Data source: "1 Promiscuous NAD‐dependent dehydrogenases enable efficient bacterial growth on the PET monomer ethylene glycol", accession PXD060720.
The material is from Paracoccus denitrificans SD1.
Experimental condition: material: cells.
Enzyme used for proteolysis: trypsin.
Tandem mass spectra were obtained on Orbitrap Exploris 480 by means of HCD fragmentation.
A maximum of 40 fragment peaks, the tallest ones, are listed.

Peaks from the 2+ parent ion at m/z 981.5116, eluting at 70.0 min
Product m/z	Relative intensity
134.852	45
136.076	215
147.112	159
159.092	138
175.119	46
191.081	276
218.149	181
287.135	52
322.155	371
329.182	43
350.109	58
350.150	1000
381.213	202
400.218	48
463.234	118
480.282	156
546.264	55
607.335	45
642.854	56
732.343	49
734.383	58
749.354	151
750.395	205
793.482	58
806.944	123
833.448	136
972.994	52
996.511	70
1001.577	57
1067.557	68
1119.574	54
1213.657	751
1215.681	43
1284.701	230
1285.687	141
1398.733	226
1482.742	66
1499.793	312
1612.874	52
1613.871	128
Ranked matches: {"YWITNAPDAHTLVVYAK": "99%"}
Modified residues: none
Formula: C93H136N22O25
Calculated monoisotopic mass: 1961.0047 Da
Precursor mass error: +2.0 ppm
Intensity explained: 82%
Stretches of unproven order: Y1-W2, P7-D8, A9-H10, T11-V13
Fragment ions: 136.076 is imm Y | 147.112 is y1 | 159.092 is imm W | 218.149 is y2 | 287.135 is internal TNA | 322.155 is a2 | 329.182 is internal ITN | 350.150 is b2 | 381.213 is y3 | 400.218 is internal ITNA | 463.234 is b3 | 480.282 is y4 | 546.264 is b4-H2O | 607.335 is y11++ | 642.854 is y12++ | 732.343 is b6-NH3 | 749.354 is b6 | 750.395 is y14++ | 793.482 is y7 | 806.944 is y15++ | 972.994 is prec-NH3++ | 1001.577 is y9 | 1213.657 is y11 | 1284.701 is y12 | 1398.733 is y13 | 1482.742 is b13 | 1499.793 is y14 | 1612.874 is y15